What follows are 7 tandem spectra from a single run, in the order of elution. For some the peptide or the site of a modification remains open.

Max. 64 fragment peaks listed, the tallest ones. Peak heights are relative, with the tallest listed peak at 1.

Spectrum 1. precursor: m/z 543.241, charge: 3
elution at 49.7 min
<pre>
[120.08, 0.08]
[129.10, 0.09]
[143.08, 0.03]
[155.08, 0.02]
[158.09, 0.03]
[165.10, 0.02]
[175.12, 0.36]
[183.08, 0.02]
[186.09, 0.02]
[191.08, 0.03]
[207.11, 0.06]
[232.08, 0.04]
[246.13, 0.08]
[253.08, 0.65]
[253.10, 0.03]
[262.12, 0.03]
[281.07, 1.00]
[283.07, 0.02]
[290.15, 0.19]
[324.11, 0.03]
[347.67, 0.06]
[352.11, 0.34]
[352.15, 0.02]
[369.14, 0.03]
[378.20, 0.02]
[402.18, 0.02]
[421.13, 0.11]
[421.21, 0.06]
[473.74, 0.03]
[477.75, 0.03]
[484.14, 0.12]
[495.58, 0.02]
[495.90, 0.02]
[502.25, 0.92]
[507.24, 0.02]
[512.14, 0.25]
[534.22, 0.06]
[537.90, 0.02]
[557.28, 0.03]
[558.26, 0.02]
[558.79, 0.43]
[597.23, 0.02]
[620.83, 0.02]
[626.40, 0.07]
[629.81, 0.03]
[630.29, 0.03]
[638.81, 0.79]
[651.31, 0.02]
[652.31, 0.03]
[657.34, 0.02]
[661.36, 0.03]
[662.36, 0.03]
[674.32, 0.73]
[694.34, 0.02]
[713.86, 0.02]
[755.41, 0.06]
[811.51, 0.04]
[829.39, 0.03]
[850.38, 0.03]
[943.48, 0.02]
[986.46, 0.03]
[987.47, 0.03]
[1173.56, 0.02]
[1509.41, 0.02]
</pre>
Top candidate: C[+39.9949]HAC[+57.0215]IGGTNVREDR (medium)
Peaks accounted for: y1-17 at 158.09; y1 at 175.12; int. AC[+57.0215] at 232.08; a2 at 253.08; b2 at 281.07; y2 at 290.15; a3 at 324.11; b3 at 352.11; int. HAC[+57.0215] at 369.14; int. AC[+57.0215]IG at 402.18; y8^2+ at 473.74; a4 at 484.14; y9^2+ at 502.25; b4 at 512.14; y4-18 at 557.28; y4-17 at 558.26; y10^2+ at 558.79; y11-18^2+ at 629.81; y11-17^2+ at 630.29; y11^2+ at 638.81; y12^2+ at 674.32; y9-17 at 986.46; y9-17 13C at 987.47

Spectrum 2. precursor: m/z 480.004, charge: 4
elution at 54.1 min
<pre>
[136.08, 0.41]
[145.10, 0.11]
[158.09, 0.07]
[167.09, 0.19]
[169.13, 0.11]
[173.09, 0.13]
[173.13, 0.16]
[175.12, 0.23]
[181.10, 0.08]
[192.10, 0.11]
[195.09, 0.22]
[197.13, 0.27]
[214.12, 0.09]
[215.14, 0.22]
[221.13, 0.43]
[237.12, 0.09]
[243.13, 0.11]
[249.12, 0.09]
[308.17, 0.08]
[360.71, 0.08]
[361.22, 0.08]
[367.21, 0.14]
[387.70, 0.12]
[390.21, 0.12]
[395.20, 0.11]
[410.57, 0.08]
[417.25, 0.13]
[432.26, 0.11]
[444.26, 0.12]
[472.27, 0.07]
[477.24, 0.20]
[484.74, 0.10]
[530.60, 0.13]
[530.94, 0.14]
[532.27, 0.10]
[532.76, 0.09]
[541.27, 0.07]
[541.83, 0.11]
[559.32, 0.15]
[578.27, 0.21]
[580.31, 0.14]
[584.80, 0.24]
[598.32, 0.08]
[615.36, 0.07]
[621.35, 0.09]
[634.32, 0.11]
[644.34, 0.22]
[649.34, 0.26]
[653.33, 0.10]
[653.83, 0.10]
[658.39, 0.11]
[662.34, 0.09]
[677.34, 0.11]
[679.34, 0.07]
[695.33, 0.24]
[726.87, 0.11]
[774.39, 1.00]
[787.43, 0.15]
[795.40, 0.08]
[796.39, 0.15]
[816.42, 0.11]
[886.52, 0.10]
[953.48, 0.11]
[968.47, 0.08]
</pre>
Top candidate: VNIHGGAVSIGHPVGMSGAR selected as M+1 (high)
Calculated monoisotopic mass: 1914.9846 Da; Bonds covered: 11 of 19; Protein: acetyl-CoA C-acetyltransferase (NEMVEDRAFT_v1g239738, A7RPB4); Position in protein: 338-357; Species: Nematostella vectensis
Peaks accounted for: y1-17 at 158.09; y1 at 175.12; b2 at 214.12; int. IHG at 308.17; y8^2+ at 387.70; y4 at 390.21; int. SIGH at 395.20; y10^2+ at 484.74; y17^3+ at 530.60; y17^3+ 13C at 530.94; y11-17^2+ at 532.76; y6 at 578.27; y12^2+ at 584.80; a7 at 621.35; y13^2+ at 634.32; b7 at 649.34; y7 at 677.34; y16^2+ at 726.87; y8 at 774.39; y17^2+ at 795.40; y10 at 968.47

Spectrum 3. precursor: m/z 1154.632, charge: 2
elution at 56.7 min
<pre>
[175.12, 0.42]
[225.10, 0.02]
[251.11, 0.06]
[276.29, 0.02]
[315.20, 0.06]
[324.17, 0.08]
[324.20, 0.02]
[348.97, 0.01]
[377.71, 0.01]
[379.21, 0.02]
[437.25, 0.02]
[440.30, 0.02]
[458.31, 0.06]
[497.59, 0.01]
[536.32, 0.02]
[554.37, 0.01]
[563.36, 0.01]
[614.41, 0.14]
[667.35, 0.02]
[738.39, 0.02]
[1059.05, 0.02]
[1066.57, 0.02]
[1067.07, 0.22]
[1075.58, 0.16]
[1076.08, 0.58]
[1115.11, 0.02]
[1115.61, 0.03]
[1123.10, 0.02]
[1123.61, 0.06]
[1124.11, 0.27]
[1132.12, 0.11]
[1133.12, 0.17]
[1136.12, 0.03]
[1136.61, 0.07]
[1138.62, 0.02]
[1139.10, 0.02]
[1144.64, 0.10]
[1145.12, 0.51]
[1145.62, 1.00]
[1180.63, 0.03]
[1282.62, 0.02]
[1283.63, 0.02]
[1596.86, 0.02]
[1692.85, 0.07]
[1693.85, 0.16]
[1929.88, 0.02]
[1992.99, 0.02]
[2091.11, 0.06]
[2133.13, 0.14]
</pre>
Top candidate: SHVIVMAATNRPNSVDVALRR selected as M+2 (fairly high)
Calculated monoisotopic mass: 2305.2437 Da; Bonds covered: 9 of 20; Protein: vesicle-fusing ATPase (NEMVEDRAFT_v1g190325, A7SJ61); Position in protein: 334-354; Species: Nematostella vectensis
Peaks accounted for: y1 at 175.12; b2 at 225.10; b3 at 324.17; b4 at 437.25; int. VALR at 440.30; b5 at 536.32; y5 at 614.41; b6 at 667.35; b7 at 738.39; b20^2+ at 1066.57; b20^2+ 13C at 1067.07; precursor-18^2+ at 1144.64; precursor-17^2+ at 1145.12; precursor-17^2+ 13C at 1145.62; b11 at 1180.63; b16 at 1692.85; b16 13C at 1693.85

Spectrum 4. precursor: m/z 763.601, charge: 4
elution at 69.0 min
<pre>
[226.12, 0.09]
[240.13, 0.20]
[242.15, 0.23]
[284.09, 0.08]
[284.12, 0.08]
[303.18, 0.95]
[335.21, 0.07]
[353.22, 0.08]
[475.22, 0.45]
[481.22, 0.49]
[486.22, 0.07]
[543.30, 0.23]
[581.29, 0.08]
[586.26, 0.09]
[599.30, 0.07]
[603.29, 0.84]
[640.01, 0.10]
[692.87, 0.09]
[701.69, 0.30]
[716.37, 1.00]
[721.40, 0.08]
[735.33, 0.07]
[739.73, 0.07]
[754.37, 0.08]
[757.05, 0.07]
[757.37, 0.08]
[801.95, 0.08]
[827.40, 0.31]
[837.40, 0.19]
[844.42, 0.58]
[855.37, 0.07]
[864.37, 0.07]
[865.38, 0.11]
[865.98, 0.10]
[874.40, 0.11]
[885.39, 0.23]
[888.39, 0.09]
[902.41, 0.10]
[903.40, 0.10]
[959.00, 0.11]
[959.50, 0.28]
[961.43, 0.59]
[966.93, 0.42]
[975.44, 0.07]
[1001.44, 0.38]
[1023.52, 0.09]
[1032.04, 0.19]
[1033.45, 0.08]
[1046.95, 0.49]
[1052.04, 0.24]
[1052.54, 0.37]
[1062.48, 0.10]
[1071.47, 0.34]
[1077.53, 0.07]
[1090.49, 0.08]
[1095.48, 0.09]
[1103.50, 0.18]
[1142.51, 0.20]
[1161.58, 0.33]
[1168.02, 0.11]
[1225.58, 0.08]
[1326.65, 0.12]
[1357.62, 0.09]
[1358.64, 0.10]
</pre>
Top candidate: KQFAC[+57.0215]NGTVVDHPEYGEC[+57.0215]IQLQGDQR selected as M+2 (fairly high)
Calculated monoisotopic mass: 3048.3818 Da; Bonds covered: 9 of 25; Protein: Eukaryotic translation initiation factor eIF1 (NEMVEDRAFT_v1g241461, A7RY03); Position in protein: 65-90; Species: Nematostella vectensis
Peaks accounted for: b2-17 at 240.13; int. IQ at 242.15; y2 at 303.18; y4 at 475.22; y5-17 at 586.26; y5 at 603.29; y6 at 716.37; y7-17 at 827.40; y7 at 844.42; b15-17^2+ at 865.38; b16^2+ at 902.41; b17^2+ at 966.93; b18^2+ at 1046.95; b19^2+ at 1103.50; y20-17^2+ at 1142.51; b12 at 1357.62; b12 13C at 1358.64

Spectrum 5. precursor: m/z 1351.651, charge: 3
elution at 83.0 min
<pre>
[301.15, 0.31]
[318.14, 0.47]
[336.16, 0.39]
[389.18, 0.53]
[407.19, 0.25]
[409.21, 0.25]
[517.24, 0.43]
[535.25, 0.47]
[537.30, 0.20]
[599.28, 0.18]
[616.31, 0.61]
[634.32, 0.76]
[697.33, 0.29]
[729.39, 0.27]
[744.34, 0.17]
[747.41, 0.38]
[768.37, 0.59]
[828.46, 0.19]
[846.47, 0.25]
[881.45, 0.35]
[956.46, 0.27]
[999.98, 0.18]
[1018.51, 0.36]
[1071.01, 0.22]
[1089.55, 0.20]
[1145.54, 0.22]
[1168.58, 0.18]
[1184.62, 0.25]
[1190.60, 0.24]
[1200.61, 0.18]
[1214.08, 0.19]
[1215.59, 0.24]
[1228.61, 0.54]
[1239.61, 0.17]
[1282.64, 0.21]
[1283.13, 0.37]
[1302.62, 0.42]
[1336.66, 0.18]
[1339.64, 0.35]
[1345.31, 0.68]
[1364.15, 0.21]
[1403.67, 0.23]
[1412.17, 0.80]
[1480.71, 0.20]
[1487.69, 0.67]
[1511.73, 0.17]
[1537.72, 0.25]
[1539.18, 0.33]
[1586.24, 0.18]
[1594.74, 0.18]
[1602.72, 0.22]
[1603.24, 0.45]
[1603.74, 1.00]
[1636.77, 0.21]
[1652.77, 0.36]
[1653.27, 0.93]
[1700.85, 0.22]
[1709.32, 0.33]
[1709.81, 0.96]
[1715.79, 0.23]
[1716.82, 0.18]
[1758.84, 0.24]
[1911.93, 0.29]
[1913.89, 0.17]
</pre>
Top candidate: SFTAQVIVMNHPGEIHAGYSPVLDC[+57.0215]HTAHIAC[+57.0215]KFDK selected as M+2 (high)
Calculated monoisotopic mass: 4049.9339 Da; Bonds covered: 25 of 35
Peaks accounted for: int. TAQ at 301.15; b3-18 at 318.14; b3 at 336.16; b4-18 at 389.18; b4 at 407.19; y3 at 409.21; b5-18 at 517.24; b5 at 535.25; y4 at 537.30; b6-18 at 616.31; b6 at 634.32; y5 at 697.33; b7-18 at 729.39; y12^2+ at 744.34; b7 at 747.41; y6 at 768.37; b8-18 at 828.46; b8 at 846.47; y7 at 881.45; y16^2+ at 956.46; y17^2+ at 999.98; y8 at 1018.51; y9 at 1089.55; y20^2+ at 1145.54; b22^2+ at 1168.58; y10 at 1190.60; y21^2+ at 1214.08; b11 at 1228.61; b24^2+ at 1282.64; b24^2+ 13C at 1283.13; precursor-17^3+ at 1345.31; y25-17^2+ at 1403.67; y25^2+ at 1412.17; y26^2+ at 1480.71; y12 at 1487.69; b14 at 1511.73; y27^2+ at 1537.72; y28-17^2+ at 1594.74; y13 at 1602.72; y28^2+ at 1603.24; y28^2+ 13C at 1603.74; y29^2+ at 1652.77; y29^2+ 13C at 1653.27; y30^2+ at 1709.32; y30^2+ 13C at 1709.81; y14 at 1715.79; y31^2+ at 1758.84; y16 at 1911.93

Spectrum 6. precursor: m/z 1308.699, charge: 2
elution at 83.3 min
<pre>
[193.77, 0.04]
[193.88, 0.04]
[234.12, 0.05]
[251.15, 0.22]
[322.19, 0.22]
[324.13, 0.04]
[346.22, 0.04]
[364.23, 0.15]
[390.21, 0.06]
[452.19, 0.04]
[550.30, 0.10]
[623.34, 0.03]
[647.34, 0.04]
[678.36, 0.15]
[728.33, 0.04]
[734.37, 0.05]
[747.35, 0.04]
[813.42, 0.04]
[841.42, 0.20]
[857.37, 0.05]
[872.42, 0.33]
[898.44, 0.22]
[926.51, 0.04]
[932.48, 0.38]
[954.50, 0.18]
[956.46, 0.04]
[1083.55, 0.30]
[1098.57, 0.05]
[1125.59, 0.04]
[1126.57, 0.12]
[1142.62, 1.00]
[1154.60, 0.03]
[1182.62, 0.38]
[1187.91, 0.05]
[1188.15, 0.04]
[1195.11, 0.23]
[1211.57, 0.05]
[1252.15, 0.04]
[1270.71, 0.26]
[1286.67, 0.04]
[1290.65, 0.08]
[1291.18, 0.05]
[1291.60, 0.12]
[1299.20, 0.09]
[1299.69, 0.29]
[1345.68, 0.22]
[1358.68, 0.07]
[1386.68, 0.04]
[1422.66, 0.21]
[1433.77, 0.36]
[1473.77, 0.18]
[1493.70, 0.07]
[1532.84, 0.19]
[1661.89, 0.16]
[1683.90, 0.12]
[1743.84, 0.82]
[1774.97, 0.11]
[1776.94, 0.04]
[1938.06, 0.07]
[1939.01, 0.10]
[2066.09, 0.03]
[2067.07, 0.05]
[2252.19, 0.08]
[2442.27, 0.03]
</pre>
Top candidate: LLHGEQYLEVYKPLPTSGSITNR selected as M+1 (high)
Calculated monoisotopic mass: 2614.3755 Da; Bonds covered: 14 of 22; Protein: Peroxisomal multifunctional enzyme type 2 (NEMVEDRAFT_v1g217427, A7STV7); Position in protein: 395-417; Species: Nematostella vectensis
Peaks accounted for: int. LH at 251.15; int. HGE at 324.13; b3-18 at 346.22; b3 at 364.23; y3 at 390.21; int. HGEQ at 452.19; b5 at 550.30; y6 at 647.34; b6 at 678.36; y7 at 734.37; b7 at 841.42; a8 at 926.51; y9 at 932.48; b8 at 954.50; b9 at 1083.55; y11-17 at 1125.59; y20^2+ at 1126.57; y11 at 1142.62; b10 at 1182.62; y21^2+ at 1195.11; y12 at 1270.71; precursor-18^2+ at 1299.20; precursor-17^2+ at 1299.69; b11 at 1345.68; y13 at 1433.77; b12 at 1473.77; y14 at 1532.84; y15 at 1661.89; b14 at 1683.90; y16 at 1774.97; y17 at 1938.06; y18 at 2066.09; y18 13C at 2067.07; y20 at 2252.19

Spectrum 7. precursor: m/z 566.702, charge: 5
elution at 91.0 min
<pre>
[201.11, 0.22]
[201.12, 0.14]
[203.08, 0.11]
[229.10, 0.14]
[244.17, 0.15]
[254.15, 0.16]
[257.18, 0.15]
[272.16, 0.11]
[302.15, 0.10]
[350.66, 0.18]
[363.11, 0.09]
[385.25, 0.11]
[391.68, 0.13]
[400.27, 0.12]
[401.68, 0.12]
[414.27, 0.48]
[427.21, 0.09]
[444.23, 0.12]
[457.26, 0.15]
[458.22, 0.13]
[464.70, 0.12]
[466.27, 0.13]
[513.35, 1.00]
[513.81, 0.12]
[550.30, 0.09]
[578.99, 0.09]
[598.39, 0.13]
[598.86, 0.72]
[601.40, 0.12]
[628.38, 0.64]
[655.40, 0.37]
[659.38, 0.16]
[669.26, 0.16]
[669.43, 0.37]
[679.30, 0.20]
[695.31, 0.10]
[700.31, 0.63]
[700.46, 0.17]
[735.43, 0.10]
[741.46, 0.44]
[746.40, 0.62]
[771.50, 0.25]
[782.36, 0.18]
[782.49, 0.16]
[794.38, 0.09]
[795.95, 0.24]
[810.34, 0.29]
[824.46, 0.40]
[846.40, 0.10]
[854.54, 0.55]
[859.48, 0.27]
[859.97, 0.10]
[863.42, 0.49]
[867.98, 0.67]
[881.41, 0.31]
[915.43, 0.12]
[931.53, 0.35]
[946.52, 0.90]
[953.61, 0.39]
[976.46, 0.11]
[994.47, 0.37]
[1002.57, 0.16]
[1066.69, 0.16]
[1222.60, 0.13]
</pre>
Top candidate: ALTDKGYNMVSGGTDNHLVLLDLRPK selected as M+2 (high)
Calculated monoisotopic mass: 2826.4698 Da; Bonds covered: 13 of 25; Protein: glycine hydroxymethyltransferase (NEMVEDRAFT_v1g184037, A7S060); Position in protein: 354-379; Species: Nematostella vectensis
Peaks accounted for: y2 at 244.17; y4^2+ at 257.18; y3 at 400.27; y4 at 513.35; y16^3+ at 578.99; y5 at 628.38; y6 at 741.46; y14^2+ at 795.95; y15^2+ at 824.46; b8-17 at 846.40; y7 at 854.54; b8 at 863.42; y16^2+ at 867.98; y8 at 953.61; b9-18 at 976.46; b9 at 994.47; y9 at 1066.69

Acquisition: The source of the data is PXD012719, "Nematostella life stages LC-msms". The sample was obtained from Nematostella vectensis. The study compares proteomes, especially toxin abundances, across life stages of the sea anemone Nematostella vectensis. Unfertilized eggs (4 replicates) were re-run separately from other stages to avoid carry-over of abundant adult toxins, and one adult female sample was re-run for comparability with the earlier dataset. The sample was digested using trypsin. Acquisition: HCD on Q Exactive.